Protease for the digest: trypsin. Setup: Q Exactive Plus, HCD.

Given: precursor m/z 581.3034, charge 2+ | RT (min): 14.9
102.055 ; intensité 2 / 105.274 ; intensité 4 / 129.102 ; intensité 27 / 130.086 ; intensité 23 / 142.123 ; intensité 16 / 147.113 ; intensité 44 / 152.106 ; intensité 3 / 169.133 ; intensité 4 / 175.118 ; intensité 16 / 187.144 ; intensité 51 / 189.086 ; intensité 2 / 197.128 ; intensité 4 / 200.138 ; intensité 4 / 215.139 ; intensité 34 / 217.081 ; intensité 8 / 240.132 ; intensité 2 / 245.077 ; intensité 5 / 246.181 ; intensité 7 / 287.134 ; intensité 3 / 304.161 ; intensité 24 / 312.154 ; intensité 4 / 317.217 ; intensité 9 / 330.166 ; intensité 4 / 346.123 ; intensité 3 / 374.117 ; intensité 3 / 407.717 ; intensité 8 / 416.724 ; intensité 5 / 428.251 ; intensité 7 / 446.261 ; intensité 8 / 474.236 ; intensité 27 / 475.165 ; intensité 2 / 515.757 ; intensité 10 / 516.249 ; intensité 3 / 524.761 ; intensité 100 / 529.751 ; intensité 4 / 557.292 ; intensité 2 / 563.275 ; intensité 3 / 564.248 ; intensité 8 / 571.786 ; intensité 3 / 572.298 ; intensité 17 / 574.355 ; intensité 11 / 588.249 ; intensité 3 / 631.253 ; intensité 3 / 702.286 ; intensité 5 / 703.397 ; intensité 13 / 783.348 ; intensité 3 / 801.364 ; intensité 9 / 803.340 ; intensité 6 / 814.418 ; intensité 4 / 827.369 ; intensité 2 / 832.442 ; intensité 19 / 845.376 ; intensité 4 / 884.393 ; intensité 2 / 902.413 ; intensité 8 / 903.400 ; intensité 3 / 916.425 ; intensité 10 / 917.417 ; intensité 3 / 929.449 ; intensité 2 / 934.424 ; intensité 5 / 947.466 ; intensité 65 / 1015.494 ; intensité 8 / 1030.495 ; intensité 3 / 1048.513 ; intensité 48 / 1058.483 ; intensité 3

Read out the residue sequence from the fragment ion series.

Since the precursor at m/z 581.3034 has charge 2+, its neutral mass is 1160.592 Da.

y ions, from the C-terminus, starting at water plus a proton (19.018):
y1 147.113: +128.095 = K
y2 246.181: +99.068 = V
y3 317.217: +71.036 = A
y4 446.261: +129.044 = E
y5 574.355: +128.094 = K
y6 703.397: +129.042 = E
y7 832.442: +129.045 = E
y8 947.466: +115.024 = D
y9 1048.513: +101.047 = T
Subtract the last y ion from the whole peptide (MH+): 113.09 = L/I

b ions: N-terminus first, starting mass one proton (1.007):
b2 215.139: +214.132 = possibly L/I + T (order not shown)
b3 330.166: +115.027 = D
b5 588.249: +258.083 = maybe E + E
b 916.425: +328.176 = a gap of unknown composition
b 1015.494: +99.069 = V
Between the last b ion and the whole peptide (MH+ - H2O): 128.09 = K

The matched peptide is ITDEEKEAVK, calculated mass 1160.592 Da. The steps do not tell L from I, so the letters chosen there are not shown by the ladders.

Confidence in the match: confident
Ions assigned: y9²⁺ 524.761, y8 947.466, a2 187.144, y9 1048.513, y1 147.113, b2 215.139, y8²⁺ 474.236, y1-H2O 129.102, y1-NH3 130.086, y7 832.442, prec-H2O²⁺ 572.298, y6 703.397, y5 574.355, y9-H2O²⁺ 515.757, b8 916.425, y3 317.217, int TD 217.081, y4 446.261, b9 1015.494, y7-H2O²⁺ 407.717, y4-H2O 428.251, y2 246.181, y7²⁺ 416.724, int DE 245.077, b3 330.166, b3-H2O 312.154, b2-H2O 197.128, y9-NH3²⁺ 516.249, int TDE 346.123, b5 588.249, y9-H2O 1030.495, int DEE 374.117, y8-H2O 929.449, int TD-CO 189.086, int TDEE 475.165, b7-H2O 827.369, immonium E 102.055